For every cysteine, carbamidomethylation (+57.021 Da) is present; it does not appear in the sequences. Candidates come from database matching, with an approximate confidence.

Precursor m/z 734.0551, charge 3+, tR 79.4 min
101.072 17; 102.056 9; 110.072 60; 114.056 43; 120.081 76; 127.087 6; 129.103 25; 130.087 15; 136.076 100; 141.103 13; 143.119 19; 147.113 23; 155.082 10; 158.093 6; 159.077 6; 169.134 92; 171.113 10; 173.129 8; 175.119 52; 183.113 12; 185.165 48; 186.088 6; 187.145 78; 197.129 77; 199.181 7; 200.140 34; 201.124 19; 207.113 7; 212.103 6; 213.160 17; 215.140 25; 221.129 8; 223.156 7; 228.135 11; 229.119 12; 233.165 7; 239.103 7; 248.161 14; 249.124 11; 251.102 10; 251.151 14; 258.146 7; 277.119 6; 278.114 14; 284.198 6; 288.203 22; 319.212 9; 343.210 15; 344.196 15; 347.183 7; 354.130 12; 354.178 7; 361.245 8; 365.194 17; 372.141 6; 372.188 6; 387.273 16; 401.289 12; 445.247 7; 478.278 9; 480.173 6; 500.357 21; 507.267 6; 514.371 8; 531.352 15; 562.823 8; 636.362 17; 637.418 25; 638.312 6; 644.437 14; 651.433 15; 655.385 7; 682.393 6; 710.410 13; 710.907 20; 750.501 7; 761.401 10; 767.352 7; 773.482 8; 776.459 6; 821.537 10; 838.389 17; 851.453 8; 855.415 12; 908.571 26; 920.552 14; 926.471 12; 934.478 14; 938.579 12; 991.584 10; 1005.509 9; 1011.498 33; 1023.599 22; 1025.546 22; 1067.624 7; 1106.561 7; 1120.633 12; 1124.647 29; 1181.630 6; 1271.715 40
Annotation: {"147.113": "y1 +K", "248.161": "y2 +T", "361.245": "y3 +L", "531.352": "y5 +GL", "644.437": "y6 +I", "773.482": "y7 +E", "920.552": "y8 +F", "991.584": "y9 +A", "1120.633": "y10 +E", "228.135": "b2 +NL", "365.194": "b3 +H", "478.278": "b4 +L", "638.312": "b5 +C", "767.352": "b6 +E", "838.389": "b7 +A", "129.103": "y1-H2O", "130.087": "y1-NH3", "347.183": "b3-H2O", "855.415": "b14-NH3 2+", "200.140": "a2", "284.198": "internal IGL", "102.056": "E immonium", "110.072": "H immonium", "120.081": "F immonium"}
Top hit: NLHLCEAK(+114.04)EAFEIGLLTK - high
Formula: C97H158N26O30S
Monoisotopic mass: 2199.1358 Da
Share of listed intensity explained: 24%
Bond coverage: 15 of 17
Protein match: Alpha-protein kinase 1 (ALPK1, Q96QP1)
Organism: Homo sapiens
Residues the ladder does not order: N1-L2, G14-L15

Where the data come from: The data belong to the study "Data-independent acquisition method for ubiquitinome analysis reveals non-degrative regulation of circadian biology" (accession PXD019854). Source species: Homo sapiens. enzyme=trypsin. Fragment spectra were generated by HCD and measured on Q Exactive.